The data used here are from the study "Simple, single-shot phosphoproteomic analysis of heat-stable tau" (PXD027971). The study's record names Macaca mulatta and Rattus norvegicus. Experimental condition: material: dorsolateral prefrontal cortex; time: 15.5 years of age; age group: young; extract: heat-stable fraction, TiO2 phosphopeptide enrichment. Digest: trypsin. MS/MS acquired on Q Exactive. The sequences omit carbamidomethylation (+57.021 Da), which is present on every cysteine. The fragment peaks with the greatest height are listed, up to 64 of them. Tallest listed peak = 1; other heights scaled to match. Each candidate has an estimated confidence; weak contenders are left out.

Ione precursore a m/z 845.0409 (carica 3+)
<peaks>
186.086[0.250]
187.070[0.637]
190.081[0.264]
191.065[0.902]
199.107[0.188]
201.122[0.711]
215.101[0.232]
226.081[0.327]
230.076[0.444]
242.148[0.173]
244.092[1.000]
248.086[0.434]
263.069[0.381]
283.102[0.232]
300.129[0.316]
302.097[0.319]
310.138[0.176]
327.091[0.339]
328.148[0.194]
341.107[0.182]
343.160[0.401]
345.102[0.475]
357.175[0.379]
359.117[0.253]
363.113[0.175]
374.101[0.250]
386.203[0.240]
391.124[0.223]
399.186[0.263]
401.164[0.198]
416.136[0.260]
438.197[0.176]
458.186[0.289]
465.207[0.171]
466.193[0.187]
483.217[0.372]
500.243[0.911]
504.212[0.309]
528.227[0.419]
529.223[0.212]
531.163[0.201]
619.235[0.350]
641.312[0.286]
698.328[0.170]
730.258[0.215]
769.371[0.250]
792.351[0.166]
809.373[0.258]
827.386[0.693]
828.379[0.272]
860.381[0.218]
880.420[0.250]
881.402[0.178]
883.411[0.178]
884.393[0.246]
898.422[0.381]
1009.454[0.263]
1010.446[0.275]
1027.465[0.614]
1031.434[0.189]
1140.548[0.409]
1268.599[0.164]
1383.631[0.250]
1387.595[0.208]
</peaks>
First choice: SLGQNPTEAELQDM[Oxidation]INEVDADGNG (confidence 0.90)
Mass error: +3.4 ppm | Bonds covered: 10 of 23 | Precursor neutral mass: 2532.101 Da
Annotation:
190.08 → y2
201.12 → b2
386.20 → b4
500.24 → b5
827.39 → b8
898.42 → b9
1027.47 → b10
1140.55 → b11
1268.60 → b12
1383.63 → b13
230.08 → y3-NH3
345.10 → y4-NH3
416.14 → y5-NH3
531.16 → y6-NH3
483.22 → b5-NH3
809.37 → b8-H2O
880.42 → b9-H2O
881.40 → b9-NH3
1009.45 → b10-H2O
1010.45 → b10-NH3
244.09 → internal-ADG
300.13 → internal-GQN
302.10 → internal-DAD
310.14 → internal-PTE-H2O
328.15 → internal-PTE
343.16 → internal-NEV
357.18 → internal-LQD
359.12 → internal-DADG
391.12 → internal-QDM[Oxidation]
399.19 → internal-PTEA
401.16 → internal-VDAD
458.19 → internal-NEVD
504.21 → internal-LQDM[Oxidation]
528.23 → internal-PTEAE
641.31 → internal-PTEAEL